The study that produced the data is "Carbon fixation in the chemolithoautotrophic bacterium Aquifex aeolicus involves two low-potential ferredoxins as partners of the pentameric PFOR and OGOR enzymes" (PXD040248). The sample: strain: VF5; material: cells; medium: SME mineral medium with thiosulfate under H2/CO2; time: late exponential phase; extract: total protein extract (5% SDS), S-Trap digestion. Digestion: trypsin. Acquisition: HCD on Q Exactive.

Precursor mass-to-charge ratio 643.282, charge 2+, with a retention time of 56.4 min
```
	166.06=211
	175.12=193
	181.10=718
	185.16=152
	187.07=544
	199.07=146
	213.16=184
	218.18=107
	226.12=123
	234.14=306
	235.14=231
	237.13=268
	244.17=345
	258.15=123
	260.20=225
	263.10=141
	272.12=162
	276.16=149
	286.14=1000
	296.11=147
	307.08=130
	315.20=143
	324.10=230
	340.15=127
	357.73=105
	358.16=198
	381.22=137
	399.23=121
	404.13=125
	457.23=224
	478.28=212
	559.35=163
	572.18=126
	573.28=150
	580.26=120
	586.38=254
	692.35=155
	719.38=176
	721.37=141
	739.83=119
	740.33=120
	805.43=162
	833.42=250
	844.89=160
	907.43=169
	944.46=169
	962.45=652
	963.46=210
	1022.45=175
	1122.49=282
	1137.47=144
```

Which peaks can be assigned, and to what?
260.20 (y2), 296.11 (a2), 324.10 (b2), 404.13 (internal C[+57.0215]EN), 559.35 (y5), 719.38 (y6), 833.42 (y7), 944.46 (y8-H2O), 1122.49 (y9)

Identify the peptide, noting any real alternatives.
YC[+57.0215]ENC[+57.0215]GEIIK (very high, 99%)